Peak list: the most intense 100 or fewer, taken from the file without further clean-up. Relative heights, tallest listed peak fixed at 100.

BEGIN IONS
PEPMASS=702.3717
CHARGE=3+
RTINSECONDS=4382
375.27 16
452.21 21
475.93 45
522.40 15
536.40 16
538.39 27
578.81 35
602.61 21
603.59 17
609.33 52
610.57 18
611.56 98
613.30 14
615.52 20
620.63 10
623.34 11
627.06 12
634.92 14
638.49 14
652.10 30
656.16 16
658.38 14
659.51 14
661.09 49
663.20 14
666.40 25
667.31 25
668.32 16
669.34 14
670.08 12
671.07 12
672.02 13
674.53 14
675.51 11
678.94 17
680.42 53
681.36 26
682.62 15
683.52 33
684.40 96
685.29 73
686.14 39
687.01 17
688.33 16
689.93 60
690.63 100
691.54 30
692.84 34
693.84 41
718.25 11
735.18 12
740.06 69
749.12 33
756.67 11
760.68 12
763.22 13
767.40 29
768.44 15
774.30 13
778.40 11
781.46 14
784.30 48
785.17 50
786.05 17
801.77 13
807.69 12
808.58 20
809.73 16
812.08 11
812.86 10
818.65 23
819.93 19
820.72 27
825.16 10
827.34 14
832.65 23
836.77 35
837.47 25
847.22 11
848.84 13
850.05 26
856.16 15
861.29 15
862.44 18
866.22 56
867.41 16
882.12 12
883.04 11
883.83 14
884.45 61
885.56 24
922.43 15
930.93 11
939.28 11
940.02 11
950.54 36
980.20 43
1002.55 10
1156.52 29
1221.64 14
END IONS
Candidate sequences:
- EVAGLDTVVPLETTAAYDIK 99%
Modified residues: none; Error: -0.3 ppm; Bond coverage: 10 of 19; Observed mass: 2104.093 Da; Order not fixed by the main ion series: E1-V2, A3-L5, D6-V8, P10-T13, D18-I19
Peak identities: 375.27 (y3) | 538.39 (y4) | 609.33 (y5) | 680.42 (y6) | 781.46 (y7) | 1221.64 (y11) | 611.56 (y11^2) | 661.09 (y12^2) | 818.65 (y15^2) | 939.28 (y18^2) | 884.45 (b9) | 749.12 (b15^2) | 784.30 (b16^2) | 866.22 (b17^2) | 980.20 (b19^2) | 452.21 (b5-H2O) | 767.40 (b8-H2O) | 740.06 (b15-H2O^2) | 681.36 (y6 isotope) | 768.44 (b8-H2O isotope) | 885.56 (b9 isotope)

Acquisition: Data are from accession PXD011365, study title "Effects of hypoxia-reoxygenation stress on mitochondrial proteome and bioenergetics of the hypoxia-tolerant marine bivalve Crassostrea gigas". The sample was taken from Magallana gigas. Sample conditions: material: gill mitochondria. The enzyme used for digestion was trypsin. Ions fragmented via CID. Fragment masses are of low resolution, good to about 0.5 m/z.